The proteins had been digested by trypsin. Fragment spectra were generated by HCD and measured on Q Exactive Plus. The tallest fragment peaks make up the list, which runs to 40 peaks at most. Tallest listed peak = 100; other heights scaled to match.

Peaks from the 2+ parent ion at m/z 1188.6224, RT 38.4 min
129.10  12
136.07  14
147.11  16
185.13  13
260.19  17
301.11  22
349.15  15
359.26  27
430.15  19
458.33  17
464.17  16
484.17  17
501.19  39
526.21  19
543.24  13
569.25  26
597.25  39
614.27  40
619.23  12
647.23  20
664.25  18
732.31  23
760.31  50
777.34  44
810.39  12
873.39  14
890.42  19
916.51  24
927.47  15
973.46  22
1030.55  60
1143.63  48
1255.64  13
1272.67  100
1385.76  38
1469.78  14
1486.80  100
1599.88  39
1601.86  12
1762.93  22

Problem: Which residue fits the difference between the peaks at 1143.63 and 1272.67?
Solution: Difference 129.04, in line with glutamate (E) (residue mass 129.04).

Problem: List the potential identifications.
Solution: IAEDNAYITIELNTNNEVVIK (confidence 99%)

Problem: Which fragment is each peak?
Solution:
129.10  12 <y1-H2O+>
136.07  14 <imm. Y>
147.11  16 <y1+>
185.13  13 <b2+>
260.19  17 <y2+>
301.11  22 <int(DNA)>
349.15  15 <int(NAY)>
359.26  27 <y3+>
430.15  19 <int(AEDN)>
458.33  17 <y4+>
464.17  16 <int(DNAY)>
484.17  17 <?>
501.19  39 <?>
526.21  19 <b5-NH3+>
543.24  13 <b5+>
569.25  26 <?>
597.25  39 <b6-NH3+>
614.27  40 <b6+>
619.23  12 <?>
647.23  20 <?>
664.25  18 <?>
732.31  23 <?>
760.31  50 <b7-NH3+>
777.34  44 <b7+>
810.39  12 <?>
873.39  14 <b8-NH3+>
890.42  19 <b8+>
916.51  24 <y8+>
927.47  15 <?>
973.46  22 <b9-H2O+>
1030.55  60 <y9+>
1143.63  48 <y10+>
1255.64  13 <y11-NH3+>
1272.67  100 <y11+>
1385.76  38 <y12+>
1469.78  14 <y13-NH3+>
1486.80  100 <y13+>
1599.88  39 <y14+>
1601.86  12 <?>
1762.93  22 <y15+>

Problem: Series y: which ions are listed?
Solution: y1, y2, y3, y4, y8, y9, y10, y11, y12, y13, y14 and y15.